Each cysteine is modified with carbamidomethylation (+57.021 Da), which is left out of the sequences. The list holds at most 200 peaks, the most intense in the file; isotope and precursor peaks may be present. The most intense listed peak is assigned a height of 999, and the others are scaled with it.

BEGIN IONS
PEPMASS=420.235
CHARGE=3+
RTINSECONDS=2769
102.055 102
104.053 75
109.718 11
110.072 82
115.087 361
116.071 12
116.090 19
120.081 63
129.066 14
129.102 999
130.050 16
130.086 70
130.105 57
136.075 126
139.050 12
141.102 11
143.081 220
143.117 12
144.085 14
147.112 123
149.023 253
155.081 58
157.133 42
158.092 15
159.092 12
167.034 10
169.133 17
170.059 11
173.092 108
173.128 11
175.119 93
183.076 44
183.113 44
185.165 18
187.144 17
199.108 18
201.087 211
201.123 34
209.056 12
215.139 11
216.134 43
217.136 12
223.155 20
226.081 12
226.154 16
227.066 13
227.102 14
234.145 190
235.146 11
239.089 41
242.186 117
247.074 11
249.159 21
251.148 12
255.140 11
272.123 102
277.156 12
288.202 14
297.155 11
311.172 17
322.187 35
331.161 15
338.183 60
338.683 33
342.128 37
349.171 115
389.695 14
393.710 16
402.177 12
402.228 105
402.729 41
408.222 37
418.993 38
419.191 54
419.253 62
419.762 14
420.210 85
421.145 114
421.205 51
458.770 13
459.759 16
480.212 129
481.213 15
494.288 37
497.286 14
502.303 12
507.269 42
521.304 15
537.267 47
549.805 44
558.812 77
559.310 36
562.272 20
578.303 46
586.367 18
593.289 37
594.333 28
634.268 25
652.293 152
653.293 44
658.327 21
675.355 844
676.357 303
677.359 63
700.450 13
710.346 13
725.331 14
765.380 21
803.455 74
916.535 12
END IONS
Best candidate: AAEALKPAGQFR
Match probability: 99%
PTMs: none
Monoisotopic mass: 1257.6830 Da
Bond coverage: 10 of 11
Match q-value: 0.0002
Neutral mass: 1257.683 Da
Residues the ladder does not order: G9-Q10
Fragment matches: 175.119 y1, 322.187 y2, 507.269 y4, 578.303 y5, 675.355 y6, 338.183 y6(2+), 803.455 y7, 402.228 y7(2+), 916.535 y8, 458.770 y8(2+), 494.288 y9(2+), 558.812 y10(2+), 594.333 y11(2+), 143.081 b2, 272.123 b3, 158.092 y1-17, 658.327 y6-17, 393.710 y7-17(2+), 549.805 y10-18(2+), 115.087 a2, 102.055 immonium E, 120.081 immonium F, 116.090 a2+i, 144.085 b2+i, 338.683 y6(2+)+i, 402.729 y7(2+)+i, 559.310 y10(2+)+i, 676.357 y6+i, 677.359 y6+2i

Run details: Protein cleavage by trypsin. Instrument: Q Exactive HF; fragmentation: HCD.